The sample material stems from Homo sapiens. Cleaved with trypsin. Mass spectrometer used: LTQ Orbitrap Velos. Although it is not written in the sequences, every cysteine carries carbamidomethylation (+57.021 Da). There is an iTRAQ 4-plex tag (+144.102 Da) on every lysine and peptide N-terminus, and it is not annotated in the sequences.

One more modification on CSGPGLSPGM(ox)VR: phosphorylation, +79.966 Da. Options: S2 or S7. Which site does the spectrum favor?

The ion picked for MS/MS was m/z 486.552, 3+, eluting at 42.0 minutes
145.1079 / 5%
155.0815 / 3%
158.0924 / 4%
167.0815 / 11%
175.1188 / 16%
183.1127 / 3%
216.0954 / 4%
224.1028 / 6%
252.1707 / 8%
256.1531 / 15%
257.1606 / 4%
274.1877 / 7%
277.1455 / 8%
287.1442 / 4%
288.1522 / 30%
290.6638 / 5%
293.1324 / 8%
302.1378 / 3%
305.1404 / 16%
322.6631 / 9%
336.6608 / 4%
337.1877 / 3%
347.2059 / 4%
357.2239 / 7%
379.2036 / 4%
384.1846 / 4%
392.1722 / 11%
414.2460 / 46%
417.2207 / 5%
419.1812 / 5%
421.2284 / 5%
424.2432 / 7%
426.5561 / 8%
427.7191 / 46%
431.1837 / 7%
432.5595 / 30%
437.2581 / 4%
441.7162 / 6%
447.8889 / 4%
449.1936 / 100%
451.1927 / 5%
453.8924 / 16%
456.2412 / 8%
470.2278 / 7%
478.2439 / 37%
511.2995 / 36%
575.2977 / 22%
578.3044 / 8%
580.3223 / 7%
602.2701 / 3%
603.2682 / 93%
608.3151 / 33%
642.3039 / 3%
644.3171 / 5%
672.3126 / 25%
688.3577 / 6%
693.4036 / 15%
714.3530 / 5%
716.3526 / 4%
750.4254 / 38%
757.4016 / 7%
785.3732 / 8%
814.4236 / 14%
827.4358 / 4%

The ions b2 at 392.1722, b3 at 449.1936 and b5 at 603.2682 fit S7 and not S2. The site is S7, that is, CSGPGLS(ph)PGM(ox)VR.

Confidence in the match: confident, 99%
Assignments: 145.1079 intact tag; 155.0815 int(GP); 158.0924 y1-NH3; 175.1188 y1; 256.1531 y5-CH4SO++; 257.1606 y2-NH3; 274.1877 y2; 277.1455 a1; 288.1522 y5++; 305.1404 b1; 322.6631 y6-H3PO4++; 357.2239 y3-CH4SO; 379.2036 y7-H3PO4++; 392.1722 b2; 414.2460 y4-CH4SO; 431.1837 b3-H2O; 449.1936 b3; 453.8924 precursor-H3PO4+++; 456.2412 y9-H3PO4++; 478.2439 y4; 511.2995 y5-CH4SO; 575.2977 y5; 603.2682 b5; 644.3171 y6-H3PO4; 688.3577 a6; 716.3526 b6; 757.4016 y7-H3PO4; 785.3732 b7-H3PO4; 814.4236 y8-H3PO4